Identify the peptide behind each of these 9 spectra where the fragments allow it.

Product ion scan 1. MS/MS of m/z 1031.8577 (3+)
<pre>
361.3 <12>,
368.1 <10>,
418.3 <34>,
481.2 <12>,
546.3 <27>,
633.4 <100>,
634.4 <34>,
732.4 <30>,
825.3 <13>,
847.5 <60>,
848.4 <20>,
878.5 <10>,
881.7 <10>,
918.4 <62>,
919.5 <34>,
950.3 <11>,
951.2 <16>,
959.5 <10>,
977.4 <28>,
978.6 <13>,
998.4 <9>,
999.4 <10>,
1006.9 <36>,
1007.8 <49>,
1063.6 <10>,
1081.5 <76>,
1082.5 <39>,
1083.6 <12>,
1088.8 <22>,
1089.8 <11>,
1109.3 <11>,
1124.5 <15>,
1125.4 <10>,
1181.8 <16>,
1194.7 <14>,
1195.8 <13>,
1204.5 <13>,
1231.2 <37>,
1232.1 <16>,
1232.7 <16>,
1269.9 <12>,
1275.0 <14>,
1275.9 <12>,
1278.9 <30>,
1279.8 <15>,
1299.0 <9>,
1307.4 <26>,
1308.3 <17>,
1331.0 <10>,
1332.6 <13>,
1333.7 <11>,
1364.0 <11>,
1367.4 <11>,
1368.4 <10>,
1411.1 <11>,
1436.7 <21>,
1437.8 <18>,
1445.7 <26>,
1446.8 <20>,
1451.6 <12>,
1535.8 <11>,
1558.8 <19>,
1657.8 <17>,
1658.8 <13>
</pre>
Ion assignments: y3+ at 361.3 | y4+ at 418.3 | y5+ at 546.3 | y6+ at 633.4 | y7+ at 732.4 | y8+ at 847.5 | y9+ at 918.4 | y10+ at 1081.5 | y11+ at 1194.7 | y13+ at 1436.7 | y14+ at 1535.8 | y15++ at 825.3 | y16++ at 881.7 | y24++ at 1278.9 | y25++ at 1307.4 | y26++ at 1364.0 | b3+ at 368.1 | b4+ at 481.2 | b10+ at 977.4 | b12+ at 1204.5 | b13+ at 1332.6 | b14+ at 1445.7 | b15+ at 1558.8 | b16+ at 1657.8 | b19++ at 1006.9 | b20++ at 1088.8 | b22++ at 1181.8 | b23++ at 1231.2 | b24++ at 1275.0 | b26++ at 1367.4 | b27++ at 1411.1 | b10-H2O+ at 959.5 | y6+ iso1 at 634.4 | y8+ iso1 at 848.4 | y9+ iso1 at 919.5 | y10+ iso1 at 1082.5 | y11+ iso1 at 1195.8 | b13+ iso1 at 1333.7 | y13+ iso1 at 1437.8 | b14+ iso1 at 1446.8 | b16+ iso1 at 1658.8
Proposed peptide: GYM(+15.99)IGPN(+0.98)GAVNLQIIVNQLYADVSQGSVR
Estimated probability: 90%

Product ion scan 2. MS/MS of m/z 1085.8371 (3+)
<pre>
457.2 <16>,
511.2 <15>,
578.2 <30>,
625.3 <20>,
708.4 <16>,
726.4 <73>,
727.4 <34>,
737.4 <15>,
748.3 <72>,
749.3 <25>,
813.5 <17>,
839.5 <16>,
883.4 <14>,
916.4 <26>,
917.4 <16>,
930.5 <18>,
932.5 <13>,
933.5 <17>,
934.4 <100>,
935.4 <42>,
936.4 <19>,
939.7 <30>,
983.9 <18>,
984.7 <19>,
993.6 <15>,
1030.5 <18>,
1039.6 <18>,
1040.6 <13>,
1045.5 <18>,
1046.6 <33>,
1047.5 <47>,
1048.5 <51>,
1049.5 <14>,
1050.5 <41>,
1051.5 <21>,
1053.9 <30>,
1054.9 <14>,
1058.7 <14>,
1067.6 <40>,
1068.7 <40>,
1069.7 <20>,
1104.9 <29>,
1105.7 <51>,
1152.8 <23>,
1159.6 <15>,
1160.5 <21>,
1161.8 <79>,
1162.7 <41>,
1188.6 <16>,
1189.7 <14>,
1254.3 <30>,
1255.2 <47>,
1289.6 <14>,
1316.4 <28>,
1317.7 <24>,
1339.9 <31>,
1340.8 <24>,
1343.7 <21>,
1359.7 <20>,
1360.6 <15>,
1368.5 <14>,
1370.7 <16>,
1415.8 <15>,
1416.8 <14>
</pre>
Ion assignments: y6+ at 578.2 | y8+ at 748.3 | y10+ at 934.4 | y11+ at 1047.5 | y12+ at 1160.5 | y13+ at 1289.6 | y14+ at 1360.6 | b5+ at 457.2 | b7+ at 625.3 | b8+ at 726.4 | b11+ at 1050.5 | b21++ at 983.9 | b22++ at 1048.5 | b24++ at 1161.8 | b28++ at 1339.9 | b8-H2O+ at 708.4 | b10-H2O+ at 933.5 | b18-H2O++ at 839.5 | b20-H2O++ at 939.7 | b22-H2O++ at 1039.6 | b24-H2O++ at 1152.8 | b8+ iso1 at 727.4 | y8+ iso1 at 749.3 | y10+ iso1 at 935.4 | b11+ iso1 at 1051.5
Proposed peptide: AAGEQPATPQVTAEDASASLAELLN(+0.98)AGLGGSDNE
Estimated probability: 80%

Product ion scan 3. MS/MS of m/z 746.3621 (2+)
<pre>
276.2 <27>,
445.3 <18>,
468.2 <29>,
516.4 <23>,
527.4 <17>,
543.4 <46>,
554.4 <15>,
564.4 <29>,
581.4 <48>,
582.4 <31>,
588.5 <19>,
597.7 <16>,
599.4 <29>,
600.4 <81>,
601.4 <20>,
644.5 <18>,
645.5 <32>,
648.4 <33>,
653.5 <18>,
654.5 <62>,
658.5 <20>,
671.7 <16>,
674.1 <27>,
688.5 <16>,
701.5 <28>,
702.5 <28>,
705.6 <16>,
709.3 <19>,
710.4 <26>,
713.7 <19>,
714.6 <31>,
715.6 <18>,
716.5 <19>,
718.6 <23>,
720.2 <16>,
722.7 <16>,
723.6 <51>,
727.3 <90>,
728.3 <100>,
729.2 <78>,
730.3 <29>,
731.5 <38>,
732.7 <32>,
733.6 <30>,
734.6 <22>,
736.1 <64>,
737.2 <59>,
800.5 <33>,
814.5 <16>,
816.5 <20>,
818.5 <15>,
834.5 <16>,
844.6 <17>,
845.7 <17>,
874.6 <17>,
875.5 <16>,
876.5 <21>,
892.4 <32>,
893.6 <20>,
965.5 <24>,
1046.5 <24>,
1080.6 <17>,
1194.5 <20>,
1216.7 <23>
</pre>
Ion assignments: y2+ at 276.2 | y5+ at 543.4 | y6+ at 600.4 | y7+ at 818.5 | y8+ at 965.5 | y9+ at 1080.6 | y10+ at 1194.5 | y11++ at 654.5 | b5+ at 527.4 | b7+ at 892.4 | b9+ at 1046.5 | b11+ at 1216.7 | b7-H2O+ at 874.6 | y6+ iso1 at 601.4 | b7+ iso1 at 893.6
Proposed peptide: ALLNDM(+15.99)W(+31.99)GPGLTR
Estimated probability: 90%

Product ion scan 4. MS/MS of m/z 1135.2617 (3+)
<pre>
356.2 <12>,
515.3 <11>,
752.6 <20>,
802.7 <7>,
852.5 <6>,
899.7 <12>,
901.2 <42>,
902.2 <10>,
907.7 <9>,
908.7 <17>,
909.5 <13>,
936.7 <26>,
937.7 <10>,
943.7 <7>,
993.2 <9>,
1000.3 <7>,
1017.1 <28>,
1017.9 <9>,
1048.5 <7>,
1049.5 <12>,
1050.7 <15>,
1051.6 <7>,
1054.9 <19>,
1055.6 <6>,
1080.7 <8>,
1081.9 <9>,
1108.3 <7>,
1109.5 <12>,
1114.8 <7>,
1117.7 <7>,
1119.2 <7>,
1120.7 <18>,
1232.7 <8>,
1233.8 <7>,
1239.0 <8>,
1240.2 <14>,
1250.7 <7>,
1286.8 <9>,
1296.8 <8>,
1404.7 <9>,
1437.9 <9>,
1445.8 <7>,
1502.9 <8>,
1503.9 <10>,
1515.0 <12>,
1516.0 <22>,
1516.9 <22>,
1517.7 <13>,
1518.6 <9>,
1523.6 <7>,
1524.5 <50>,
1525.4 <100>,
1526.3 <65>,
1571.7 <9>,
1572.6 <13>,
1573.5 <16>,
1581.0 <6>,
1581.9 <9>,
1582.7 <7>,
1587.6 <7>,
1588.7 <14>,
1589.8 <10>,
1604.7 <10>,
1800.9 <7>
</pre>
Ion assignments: y14+ at 1404.7 | y18+ at 1800.9 | y18++ at 901.2 | b10+ at 1232.7 | b13++ at 802.7 | b15++ at 908.7 | b24+++ at 907.7 | b27++ at 1524.5 | y10-NH3+ at 1049.5 | y11-NH3+ at 1120.7 | b10+ iso1 at 1233.8
Proposed peptide: YIM(+15.99)MHAPSERLEEVIALLPGAERPTILPLAG
Estimated probability: 25%
Close rivals: YIMM(+15.99)HAPSERLEEVIALLPGAERPTILPLAG (20%)
Same sequence; the site is what is uncertain.

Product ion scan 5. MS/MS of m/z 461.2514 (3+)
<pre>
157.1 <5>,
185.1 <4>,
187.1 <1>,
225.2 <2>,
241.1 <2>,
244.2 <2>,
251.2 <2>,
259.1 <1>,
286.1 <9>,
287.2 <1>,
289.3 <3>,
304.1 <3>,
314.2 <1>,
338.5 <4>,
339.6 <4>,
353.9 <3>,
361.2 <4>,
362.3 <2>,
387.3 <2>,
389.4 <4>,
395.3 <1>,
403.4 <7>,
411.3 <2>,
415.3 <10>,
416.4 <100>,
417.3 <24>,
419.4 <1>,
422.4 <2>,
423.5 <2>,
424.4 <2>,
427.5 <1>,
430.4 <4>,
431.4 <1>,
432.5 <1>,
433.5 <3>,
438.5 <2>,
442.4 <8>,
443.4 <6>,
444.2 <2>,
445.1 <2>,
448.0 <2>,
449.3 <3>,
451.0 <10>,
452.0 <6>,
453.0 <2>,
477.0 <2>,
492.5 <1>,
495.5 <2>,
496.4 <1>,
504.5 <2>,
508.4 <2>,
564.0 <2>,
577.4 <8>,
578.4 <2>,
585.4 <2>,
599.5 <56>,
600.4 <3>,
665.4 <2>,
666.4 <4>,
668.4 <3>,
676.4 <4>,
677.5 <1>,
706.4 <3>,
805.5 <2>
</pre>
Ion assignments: y4+ at 430.4 | y5+ at 577.4 | y5++ at 289.3 | y6+ at 676.4 | y10++ at 564.0 | y11++ at 599.5 | b2+ at 185.1 | b7+ at 706.4 | b7++ at 353.9 | b8++ at 403.4 | a2+ at 157.1 | y4+ iso1 at 431.4 | y5+ iso1 at 578.4 | y6+ iso1 at 677.5
Proposed peptide: ALAE(+14.02)HGIVFGEPK
Estimated probability: 90%

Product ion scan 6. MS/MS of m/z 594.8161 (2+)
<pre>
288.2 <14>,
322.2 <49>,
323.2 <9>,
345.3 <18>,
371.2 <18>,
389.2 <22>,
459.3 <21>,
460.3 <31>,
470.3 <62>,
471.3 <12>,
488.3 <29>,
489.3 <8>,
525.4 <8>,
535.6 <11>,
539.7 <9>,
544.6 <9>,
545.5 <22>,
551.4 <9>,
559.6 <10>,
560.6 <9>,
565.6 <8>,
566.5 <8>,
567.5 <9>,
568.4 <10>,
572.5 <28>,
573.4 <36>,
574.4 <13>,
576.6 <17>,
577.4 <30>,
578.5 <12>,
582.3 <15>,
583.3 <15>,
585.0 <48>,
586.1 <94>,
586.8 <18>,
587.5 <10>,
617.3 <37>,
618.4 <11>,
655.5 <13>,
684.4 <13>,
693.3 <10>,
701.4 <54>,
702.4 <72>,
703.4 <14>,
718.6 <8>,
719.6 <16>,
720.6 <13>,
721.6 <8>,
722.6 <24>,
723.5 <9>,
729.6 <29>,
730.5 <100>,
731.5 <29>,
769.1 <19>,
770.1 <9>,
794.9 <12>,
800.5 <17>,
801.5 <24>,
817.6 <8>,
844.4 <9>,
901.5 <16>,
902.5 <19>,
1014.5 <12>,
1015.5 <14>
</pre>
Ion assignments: y3+ at 345.3 | y4+ at 459.3 | y5+ at 572.5 | y6+ at 701.4 | y7+ at 800.5 | y8+ at 901.5 | b4+ at 389.2 | b5+ at 488.3 | b6+ at 617.3 | b7+ at 730.5 | b8+ at 844.4 | b10+ at 1014.5 | y6-NH3+ at 684.4 | b4-H2O+ at 371.2 | b5-H2O+ at 470.3 | b3+ or y2+ at 288.2 | precursor-H2O++ at 586.1 | b5-H2O+ iso1 at 471.3 | b5+ iso1 at 489.3 | b6+ iso1 at 618.4 | b7+ iso1 at 731.5
Proposed peptide: (+26.02)-GGFTVELNGIR
Estimated probability: 85%

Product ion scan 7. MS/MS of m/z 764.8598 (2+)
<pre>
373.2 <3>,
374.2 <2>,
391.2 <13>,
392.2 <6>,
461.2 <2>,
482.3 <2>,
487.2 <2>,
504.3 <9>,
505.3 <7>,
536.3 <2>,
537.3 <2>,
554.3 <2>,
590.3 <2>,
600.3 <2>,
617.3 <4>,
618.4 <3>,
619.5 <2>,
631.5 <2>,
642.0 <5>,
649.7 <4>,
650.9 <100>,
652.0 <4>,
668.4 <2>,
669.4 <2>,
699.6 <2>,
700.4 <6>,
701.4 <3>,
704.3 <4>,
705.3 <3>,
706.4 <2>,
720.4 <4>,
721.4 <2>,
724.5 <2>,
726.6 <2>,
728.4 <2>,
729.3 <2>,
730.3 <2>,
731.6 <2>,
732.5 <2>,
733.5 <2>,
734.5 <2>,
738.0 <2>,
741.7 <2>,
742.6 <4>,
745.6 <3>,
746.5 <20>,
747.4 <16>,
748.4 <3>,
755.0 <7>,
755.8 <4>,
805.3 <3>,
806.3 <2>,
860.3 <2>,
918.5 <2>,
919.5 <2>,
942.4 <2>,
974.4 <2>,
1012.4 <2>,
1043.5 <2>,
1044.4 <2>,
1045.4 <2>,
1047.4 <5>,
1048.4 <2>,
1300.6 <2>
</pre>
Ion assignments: y4+ at 461.2 | y5+ at 590.3 | y6+ at 704.3 | y7+ at 805.3 | y8+ at 918.5 | y9+ at 1047.4 | y12+ at 1300.6 | y12++ at 650.9 | y13++ at 700.4 | b5+ at 482.3 | b7+ at 724.5 | y7+ iso1 at 806.3 | y9+ iso1 at 1048.4
Proposed peptide: EVPGVQ(+0.98)LTNEGDNR
Estimated probability: 90%
Close rivals: EVPGVQLTN(+0.98)EGDNR (5%)
Same sequence; the site is what is uncertain.

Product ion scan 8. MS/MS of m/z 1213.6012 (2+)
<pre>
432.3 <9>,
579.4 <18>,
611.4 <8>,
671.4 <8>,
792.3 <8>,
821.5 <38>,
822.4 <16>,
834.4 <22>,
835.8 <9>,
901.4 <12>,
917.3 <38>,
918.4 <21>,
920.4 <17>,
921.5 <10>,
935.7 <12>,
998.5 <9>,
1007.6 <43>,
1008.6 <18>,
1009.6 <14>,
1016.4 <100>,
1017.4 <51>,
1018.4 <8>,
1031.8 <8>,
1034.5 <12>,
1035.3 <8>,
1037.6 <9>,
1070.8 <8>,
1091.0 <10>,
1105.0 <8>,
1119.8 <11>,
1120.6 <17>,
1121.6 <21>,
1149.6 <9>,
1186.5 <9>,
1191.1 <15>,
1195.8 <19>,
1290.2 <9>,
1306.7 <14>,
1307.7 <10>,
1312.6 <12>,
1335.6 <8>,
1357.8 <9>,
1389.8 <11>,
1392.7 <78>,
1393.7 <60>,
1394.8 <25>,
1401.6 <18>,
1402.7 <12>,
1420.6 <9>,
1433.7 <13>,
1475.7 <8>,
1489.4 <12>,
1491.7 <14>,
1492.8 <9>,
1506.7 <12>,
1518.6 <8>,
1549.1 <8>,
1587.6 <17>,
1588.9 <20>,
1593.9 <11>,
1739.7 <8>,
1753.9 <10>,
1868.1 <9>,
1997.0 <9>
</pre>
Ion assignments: y4+ at 432.3 | y5+ at 579.4 | y7+ at 821.5 | y8+ at 920.4 | y9+ at 1007.6 | y10+ at 1120.6 | y12+ at 1335.6 | y13+ at 1392.7 | y14+ at 1491.7 | b6+ at 671.4 | b7+ at 834.4 | b9+ at 1034.5 | b12+ at 1306.7 | b14+ at 1506.7 | y18-NH3+ at 1997.0 | b8-H2O+ at 917.3 | b9-H2O+ at 1016.4 | b13-H2O+ at 1401.6 | b15-H2O+ at 1587.6 | b15-NH3+ at 1588.9 | y7+ iso1 at 822.4 | b8-H2O+ iso1 at 918.4 | y8+ iso1 at 921.5 | y9+ iso1 at 1008.6 | b9-H2O+ iso1 at 1017.4 | b12+ iso1 at 1307.7 | y13+ iso1 at 1393.7 | b13-H2O+ iso1 at 1402.7 | y14+ iso1 at 1492.8
Proposed peptide: (+42.01)-LAEGEEYTVGQSISVELFADVK
Estimated probability: 65%

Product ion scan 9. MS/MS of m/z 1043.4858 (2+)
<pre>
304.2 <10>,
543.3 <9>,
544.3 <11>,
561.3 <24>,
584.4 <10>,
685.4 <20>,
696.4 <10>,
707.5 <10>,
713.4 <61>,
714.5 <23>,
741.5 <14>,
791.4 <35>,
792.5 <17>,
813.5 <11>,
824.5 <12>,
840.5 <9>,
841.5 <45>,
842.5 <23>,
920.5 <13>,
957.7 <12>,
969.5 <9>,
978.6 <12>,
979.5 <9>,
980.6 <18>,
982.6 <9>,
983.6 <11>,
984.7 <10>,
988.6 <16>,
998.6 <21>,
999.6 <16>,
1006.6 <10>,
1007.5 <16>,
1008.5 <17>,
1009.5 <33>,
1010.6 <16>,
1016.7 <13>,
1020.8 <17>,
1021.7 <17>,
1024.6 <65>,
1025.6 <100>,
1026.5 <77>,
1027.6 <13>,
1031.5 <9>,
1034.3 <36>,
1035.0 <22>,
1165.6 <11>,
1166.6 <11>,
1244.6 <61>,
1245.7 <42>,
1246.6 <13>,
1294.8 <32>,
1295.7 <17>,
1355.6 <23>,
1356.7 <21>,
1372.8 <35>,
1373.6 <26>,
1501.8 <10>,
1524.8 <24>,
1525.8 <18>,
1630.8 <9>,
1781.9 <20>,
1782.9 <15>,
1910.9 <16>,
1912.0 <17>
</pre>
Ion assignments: y2+ at 304.2 | y4+ at 561.3 | y6+ at 791.4 | y7+ at 920.5 | y10+ at 1244.6 | y11+ at 1372.8 | y12+ at 1501.8 | y13+ at 1630.8 | y16++ at 1007.5 | b5+ at 584.4 | b6+ at 713.4 | b7+ at 841.5 | b10+ at 1165.6 | b11+ at 1294.8 | b13+ at 1524.8 | b15+ at 1781.9 | b16+ at 1910.9 | y4-H2O+ at 543.3 | y4-NH3+ at 544.3 | y8-NH3+ at 1031.5 | y11-NH3+ at 1355.6 | y16-H2O++ at 998.6 | b6-NH3+ at 696.4 | b7-NH3+ at 824.5 | a6+ at 685.4 | a7+ at 813.5 | precursor-H2O++ at 1034.3 | b6+ iso1 at 714.5 | y6+ iso1 at 792.5 | b7+ iso1 at 842.5 | y10+ iso1 at 1245.7 | b11+ iso1 at 1295.7 | y11-NH3+ iso1 at 1356.7 | y11+ iso1 at 1373.6 | b13+ iso1 at 1525.8 | b15+ iso1 at 1782.9 | b16+ iso1 at 1912.0
Proposed peptide: ALNREEQPVQETEQEER at M+1
Estimated probability: 90%

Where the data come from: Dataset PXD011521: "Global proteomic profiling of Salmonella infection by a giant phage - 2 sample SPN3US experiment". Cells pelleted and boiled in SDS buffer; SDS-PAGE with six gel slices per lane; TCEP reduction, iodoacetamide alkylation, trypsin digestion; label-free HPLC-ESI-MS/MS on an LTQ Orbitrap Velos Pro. The sample was digested using trypsin. Acquired on LTQ Orbitrap Velos. Fragment masses are of low resolution, good to about 0.5 m/z.